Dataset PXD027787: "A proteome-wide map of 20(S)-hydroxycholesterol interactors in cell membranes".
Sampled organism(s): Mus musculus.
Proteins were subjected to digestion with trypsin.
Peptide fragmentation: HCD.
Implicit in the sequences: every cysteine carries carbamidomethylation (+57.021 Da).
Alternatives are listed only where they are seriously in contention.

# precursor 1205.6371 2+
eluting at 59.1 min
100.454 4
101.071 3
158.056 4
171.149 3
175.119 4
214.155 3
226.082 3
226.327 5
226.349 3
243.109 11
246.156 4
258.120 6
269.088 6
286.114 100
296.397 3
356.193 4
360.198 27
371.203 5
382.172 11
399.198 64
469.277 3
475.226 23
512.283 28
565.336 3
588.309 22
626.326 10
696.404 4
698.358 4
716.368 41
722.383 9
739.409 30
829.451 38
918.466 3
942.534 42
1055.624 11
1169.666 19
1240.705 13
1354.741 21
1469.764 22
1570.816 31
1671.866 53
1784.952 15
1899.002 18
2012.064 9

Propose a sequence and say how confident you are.
(carb)-NQILNLTTDNANILLQIDNAR
Chance of being right: 0.85
Not ruled out: other, probability 0.15

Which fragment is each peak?
y1	175.119
y2	246.156
y3	360.198
y4	475.226
y5	588.309
y6	716.368
y7	829.451
y8	942.534
y9	1055.624
y10	1169.666
y11	1240.705
y12	1354.741
y13	1469.764
y14	1570.816
y15	1671.866
y16	1784.952
y17	1899.002
y18	2012.064
b1	158.056
b2	286.114
b3	399.198
b4	512.283
b5	626.326
b6	739.409
y6-H2O	698.358
b2-NH3	269.088
b3-NH3	382.172
b6-NH3	722.383
a2	258.120
a3	371.203
internal-QILN	469.277
imm(Q)	101.071

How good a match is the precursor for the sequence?
The deviation from the calculated m/z of 1205.6379 is -0.6 ppm.

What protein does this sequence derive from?
Keratin, type I cytoskeletal 10 (KRT10, P13645, Homo sapiens), residues 208 to 228.